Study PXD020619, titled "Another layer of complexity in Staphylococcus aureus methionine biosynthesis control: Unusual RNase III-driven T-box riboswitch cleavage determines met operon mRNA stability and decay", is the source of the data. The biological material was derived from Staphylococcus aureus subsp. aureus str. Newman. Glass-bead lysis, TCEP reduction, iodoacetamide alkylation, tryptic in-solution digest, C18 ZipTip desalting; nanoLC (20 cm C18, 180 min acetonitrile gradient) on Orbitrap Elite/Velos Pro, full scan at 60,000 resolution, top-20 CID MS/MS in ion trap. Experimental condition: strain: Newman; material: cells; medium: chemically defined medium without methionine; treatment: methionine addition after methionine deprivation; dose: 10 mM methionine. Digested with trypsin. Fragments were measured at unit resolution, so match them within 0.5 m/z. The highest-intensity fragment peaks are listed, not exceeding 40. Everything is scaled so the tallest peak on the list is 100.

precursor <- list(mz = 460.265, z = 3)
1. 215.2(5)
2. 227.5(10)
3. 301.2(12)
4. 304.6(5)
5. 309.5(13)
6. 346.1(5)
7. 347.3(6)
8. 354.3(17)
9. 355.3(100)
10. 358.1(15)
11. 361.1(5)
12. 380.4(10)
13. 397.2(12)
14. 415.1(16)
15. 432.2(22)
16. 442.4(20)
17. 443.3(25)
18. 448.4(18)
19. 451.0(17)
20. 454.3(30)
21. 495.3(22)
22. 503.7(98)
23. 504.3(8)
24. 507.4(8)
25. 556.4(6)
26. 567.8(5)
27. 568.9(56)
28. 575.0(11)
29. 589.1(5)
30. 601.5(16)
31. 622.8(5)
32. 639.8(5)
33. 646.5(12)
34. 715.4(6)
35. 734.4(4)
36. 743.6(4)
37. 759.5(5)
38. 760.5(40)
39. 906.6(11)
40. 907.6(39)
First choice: ELGDK[+8.0142]INFVGIR[+10.0083] - very high
Explained intensity: 56%
Cleavages seen: 5 of 11
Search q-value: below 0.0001
Source protein: Nicotinate phosphoribosyltransferase (nadC, A0A0H3K9A0)
Location: 249-260
Residues whose order the peaks leave open: E1-L2, G3-I6, G10-R12
Matched peaks: 355.3 y3 | 454.3 y4 | 601.5 y5 | 301.2 y5^2+ | 715.4 y6 | 358.1 y6^2+ | 568.9 y10^2+ | 397.2 b4-H2O | 760.5 b7-H2O | 503.7 b9-H2O^2+ | 215.2 a2 | 415.1 b4 or y7^2+